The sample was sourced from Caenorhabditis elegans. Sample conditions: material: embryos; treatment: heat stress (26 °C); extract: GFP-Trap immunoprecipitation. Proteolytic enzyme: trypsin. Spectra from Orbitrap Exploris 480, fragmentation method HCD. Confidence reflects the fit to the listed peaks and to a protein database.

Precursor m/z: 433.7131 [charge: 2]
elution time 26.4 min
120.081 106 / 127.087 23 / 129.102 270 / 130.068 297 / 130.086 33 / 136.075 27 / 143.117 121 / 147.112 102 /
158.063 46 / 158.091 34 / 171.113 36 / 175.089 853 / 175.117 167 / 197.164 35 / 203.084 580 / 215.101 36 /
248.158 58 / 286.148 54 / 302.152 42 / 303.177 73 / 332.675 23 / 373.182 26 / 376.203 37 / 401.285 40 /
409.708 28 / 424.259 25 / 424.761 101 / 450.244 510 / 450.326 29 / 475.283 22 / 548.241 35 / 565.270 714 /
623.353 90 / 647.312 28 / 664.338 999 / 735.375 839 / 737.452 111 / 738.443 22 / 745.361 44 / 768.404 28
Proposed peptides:
1. MAVDFQR, confident
Modifications: none
Elemental formula: C37H59N11O11S
Monoisotopic mass: 865.4116 Da
Mass error: +0.0 ppm
Intensity explained: 78%
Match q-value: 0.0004
Species: Caenorhabditis elegans
Measured neutral mass: 865.412 Da
Residues whose order the peaks leave open: none
Fragment annotation: 664.338 [y5] | 175.089 [a2] | 735.375 [y6] | 565.270 [y4] | 203.084 [b2] | 450.244 [y3] | 175.117 [y1] | 143.117 [int AV-CO] | 120.081 [imm. F] | 303.177 [y2] | 286.148 [y2-NH3] | 302.152 [b3] | 215.101 [int VD] | 171.113 [int AV] | 548.241 [y4-NH3] | 158.091 [y1-NH3] | 647.312 [y5-NH3] | 332.675 [y5++]